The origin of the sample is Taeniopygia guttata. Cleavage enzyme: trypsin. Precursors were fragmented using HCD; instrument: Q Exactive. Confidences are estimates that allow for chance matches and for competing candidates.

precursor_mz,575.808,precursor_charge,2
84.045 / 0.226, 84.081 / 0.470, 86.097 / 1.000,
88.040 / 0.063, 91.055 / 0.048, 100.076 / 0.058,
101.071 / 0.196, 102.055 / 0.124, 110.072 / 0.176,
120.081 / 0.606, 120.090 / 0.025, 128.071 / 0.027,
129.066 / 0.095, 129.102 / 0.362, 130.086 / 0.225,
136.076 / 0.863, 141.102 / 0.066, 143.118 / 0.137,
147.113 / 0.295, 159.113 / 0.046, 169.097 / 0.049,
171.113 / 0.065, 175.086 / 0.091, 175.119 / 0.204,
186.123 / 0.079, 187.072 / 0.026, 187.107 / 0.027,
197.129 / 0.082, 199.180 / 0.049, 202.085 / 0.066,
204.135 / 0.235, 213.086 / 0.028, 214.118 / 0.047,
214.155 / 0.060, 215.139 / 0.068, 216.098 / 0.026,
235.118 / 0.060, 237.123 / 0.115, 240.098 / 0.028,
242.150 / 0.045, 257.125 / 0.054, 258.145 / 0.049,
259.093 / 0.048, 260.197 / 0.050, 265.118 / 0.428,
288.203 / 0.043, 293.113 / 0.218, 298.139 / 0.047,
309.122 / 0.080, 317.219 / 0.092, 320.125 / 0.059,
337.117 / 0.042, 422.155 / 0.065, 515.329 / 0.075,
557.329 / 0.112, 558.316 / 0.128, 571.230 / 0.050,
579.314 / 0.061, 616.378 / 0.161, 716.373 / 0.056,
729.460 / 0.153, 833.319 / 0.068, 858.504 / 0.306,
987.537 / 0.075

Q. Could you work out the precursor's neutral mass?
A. 1149.601 Da, calculated as (m/z − 1.00728) × 2.

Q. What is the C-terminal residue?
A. Arginine, R.

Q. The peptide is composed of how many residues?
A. 9 residues long.

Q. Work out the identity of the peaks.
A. 86.097 -> immonium L/I; 136.076 -> immonium Y; 265.118 -> a2; 858.504 -> y7; 84.045 -> immonium E-H2O; 293.113 -> b2; 175.119 -> y1; 616.378 -> y5; 729.460 -> y6; 102.055 -> immonium E; 515.329 -> y4; 987.537 -> y8; 422.155 -> b3; 288.203 -> y2

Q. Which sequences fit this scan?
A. YEELTNLIR
Estimated confidence: 99%
Competing matches: none in contention

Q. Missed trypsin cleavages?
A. The peptide contains none.

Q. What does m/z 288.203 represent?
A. The ion y2 gives the peak at m/z 288.203; it corresponds to the last 2 residues (IR), charge 1+.